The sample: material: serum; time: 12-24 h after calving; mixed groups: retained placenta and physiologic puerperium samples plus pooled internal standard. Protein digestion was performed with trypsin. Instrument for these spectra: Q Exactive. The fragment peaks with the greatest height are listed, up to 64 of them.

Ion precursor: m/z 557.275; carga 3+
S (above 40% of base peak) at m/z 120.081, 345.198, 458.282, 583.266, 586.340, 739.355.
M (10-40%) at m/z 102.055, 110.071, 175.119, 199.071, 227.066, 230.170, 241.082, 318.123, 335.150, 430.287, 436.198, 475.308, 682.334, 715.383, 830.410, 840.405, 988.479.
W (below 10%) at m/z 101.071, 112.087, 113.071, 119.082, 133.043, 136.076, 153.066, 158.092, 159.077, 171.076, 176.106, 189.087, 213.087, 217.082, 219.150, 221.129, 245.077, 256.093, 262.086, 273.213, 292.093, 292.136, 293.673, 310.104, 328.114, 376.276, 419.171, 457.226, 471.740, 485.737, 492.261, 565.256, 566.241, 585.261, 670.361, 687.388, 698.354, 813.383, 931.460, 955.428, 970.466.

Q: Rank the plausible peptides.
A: (tmt)-DLQEDTGVFTC(cam)R, 0.99

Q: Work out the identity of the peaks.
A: 101.07 immonium Q | 102.06 immonium E | 112.09 immonium R-NH3 | 120.08 immonium F | 133.04 immonium C(cam) | 158.09 y1-NH3 | 159.08 TG internal | 175.12 y1 | 189.09 DT-CO internal | 199.07 DT-H2O internal | 217.08 DT internal | 227.07 ED-H2O internal | 230.17 tag ion | 245.08 ED internal | 262.09 TC(cam) internal | 292.14 y4++ | 318.12 y2-NH3 | 335.15 y2 | 345.20 b1 | 419.17 y3-NH3 | 430.29 a2 | 436.20 y3 | 458.28 b2 | 565.26 y4-H2O | 566.24 y4-NH3 | 583.27 y4 | 586.34 b3 | 682.33 y5 | 687.39 a4 | 698.35 b4-NH3 | 715.38 b4 | 739.36 y6 | 813.38 b5-NH3 | 830.41 b5 | 840.41 y7 | 931.46 b6 | 955.43 y8 | 970.47 b7-H2O | 988.48 b7

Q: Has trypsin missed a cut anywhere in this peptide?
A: None.

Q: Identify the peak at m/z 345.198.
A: The peak at m/z 345.198 is the ion b1, which here means the first residue (D), charge 1+.

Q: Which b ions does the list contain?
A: b1, b2, b3, b4, b5, b6 and b7.

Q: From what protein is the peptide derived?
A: Protein HP-20 homolog (Q2KIT0), residues 98 to 109.